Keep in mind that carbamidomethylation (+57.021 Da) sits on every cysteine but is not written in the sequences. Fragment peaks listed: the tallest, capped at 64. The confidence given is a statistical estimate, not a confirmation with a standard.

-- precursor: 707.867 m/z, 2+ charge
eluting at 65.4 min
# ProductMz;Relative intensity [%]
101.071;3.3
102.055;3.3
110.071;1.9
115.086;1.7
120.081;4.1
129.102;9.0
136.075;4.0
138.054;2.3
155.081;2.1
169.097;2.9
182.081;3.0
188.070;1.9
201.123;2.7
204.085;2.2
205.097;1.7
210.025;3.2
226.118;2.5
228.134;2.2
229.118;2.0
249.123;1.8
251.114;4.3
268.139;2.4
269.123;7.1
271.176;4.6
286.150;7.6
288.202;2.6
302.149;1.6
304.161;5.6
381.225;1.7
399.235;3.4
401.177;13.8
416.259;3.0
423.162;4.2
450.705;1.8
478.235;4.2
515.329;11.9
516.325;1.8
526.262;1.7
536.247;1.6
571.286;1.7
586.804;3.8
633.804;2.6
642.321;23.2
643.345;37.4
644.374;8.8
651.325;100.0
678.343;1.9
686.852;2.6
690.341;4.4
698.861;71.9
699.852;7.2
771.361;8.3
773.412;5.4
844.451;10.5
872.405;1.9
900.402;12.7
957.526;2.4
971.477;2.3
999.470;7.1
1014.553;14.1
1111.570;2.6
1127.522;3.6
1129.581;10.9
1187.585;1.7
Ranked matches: {"ERDGLAEEVQRL": "firm, 99%"}
Mods: none | Monoisotopic mass: 1413.7212 Da | Share of listed intensity explained: 61% | Backbone bonds with an ion: 10 of 11 | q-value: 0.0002 | Protein's organism: Homo sapiens | Neutral mass: 1413.719 Da
What each peak is:
  101.07 Q immonium
  102.06 a(1)+
  201.12 int EV-CO
  228.13 int VQ
  229.12 int EV
  268.14 b(2)-H2O+
  269.12 b(2)-NH3+
  271.18 y(2)-NH3+
  286.15 b(2)+
  288.20 y(2)+
  399.24 y(3)-NH3+
  401.18 b(3)+
  416.26 y(3)+
  450.71 b(8)++
  515.33 y(4)+
  571.29 b(5)+
  633.80 b(11)-NH3++
  642.32 b(6)+
  643.35 y(11)++
  644.37 y(5)+
  698.86 precursor-H2O++
  771.36 b(7)+
  773.41 y(6)+
  844.45 y(7)+
  872.41 a(8)+
  900.40 b(8)+
  957.53 y(8)+
  971.48 a(9)+
  999.47 b(9)+
  1014.55 y(9)+
  1111.57 y(10)-H2O+
  1127.52 b(10)+
  1129.58 y(10)+

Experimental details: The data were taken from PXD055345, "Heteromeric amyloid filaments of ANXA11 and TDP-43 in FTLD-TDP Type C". This one is from Homo sapiens. Conditions of this sample: material: prefrontal cortex, sarkosyl-insoluble filament extract; clinical group: FTLD-TDP type C; extract: sarkosyl-insoluble, chymotrypsin digest; fraction: 1. Digested with chymotrypsin. Spectra from Q Exactive Plus, fragmentation method HCD.